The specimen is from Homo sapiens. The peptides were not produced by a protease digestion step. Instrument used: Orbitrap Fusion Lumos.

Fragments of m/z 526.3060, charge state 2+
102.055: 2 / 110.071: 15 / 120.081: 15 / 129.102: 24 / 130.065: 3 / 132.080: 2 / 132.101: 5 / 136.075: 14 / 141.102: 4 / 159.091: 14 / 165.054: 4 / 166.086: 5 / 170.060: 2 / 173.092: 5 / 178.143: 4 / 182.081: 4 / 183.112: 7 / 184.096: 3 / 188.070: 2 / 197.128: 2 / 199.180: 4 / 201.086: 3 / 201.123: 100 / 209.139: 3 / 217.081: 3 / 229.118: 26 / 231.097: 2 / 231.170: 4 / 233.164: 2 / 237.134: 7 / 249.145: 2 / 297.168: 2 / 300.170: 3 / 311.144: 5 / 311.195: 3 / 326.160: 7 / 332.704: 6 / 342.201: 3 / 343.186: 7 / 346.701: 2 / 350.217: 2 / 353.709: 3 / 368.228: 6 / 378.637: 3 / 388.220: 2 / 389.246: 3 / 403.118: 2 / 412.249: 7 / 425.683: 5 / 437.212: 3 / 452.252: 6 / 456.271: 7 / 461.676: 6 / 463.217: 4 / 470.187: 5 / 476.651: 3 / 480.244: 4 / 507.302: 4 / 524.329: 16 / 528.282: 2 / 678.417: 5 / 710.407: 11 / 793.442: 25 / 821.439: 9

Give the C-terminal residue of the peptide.
Leucine or isoleucine (L/I).

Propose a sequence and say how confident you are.
DLLWRHVL
How sure: 0.99
Other possibilities: none found

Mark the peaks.
132.101 y1, 231.170 y2, 368.228 y3, 524.329 y4, 710.407 y5, 412.249 y6(2+), 229.118 b2, 342.201 b3, 528.282 b4, 821.439 b6, 350.217 y3-H2O, 507.302 y4-NH3, 201.123 a2, 793.442 a6, 209.139 int. HV-CO, 237.134 int. HV, 300.170 int. LW, 343.186 int. WR, 456.271 int. LWR, 480.244 int. WRH, 110.071 immonium H, 159.091 immonium W

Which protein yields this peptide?
Dolichyldiphosphatase 1 (DOLPP1, Q86YN1), residues 132 to 139.

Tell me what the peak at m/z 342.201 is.
The annotation at m/z 342.201 is b3, which stands for the first 3 residues (DLL), charge 1+.

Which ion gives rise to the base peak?
m/z 201.123 corresponds to a2, i.e. the first 2 residues (DL), charge 1+, minus CO.

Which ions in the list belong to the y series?
y1, y2, y3, y4, y5 and y6.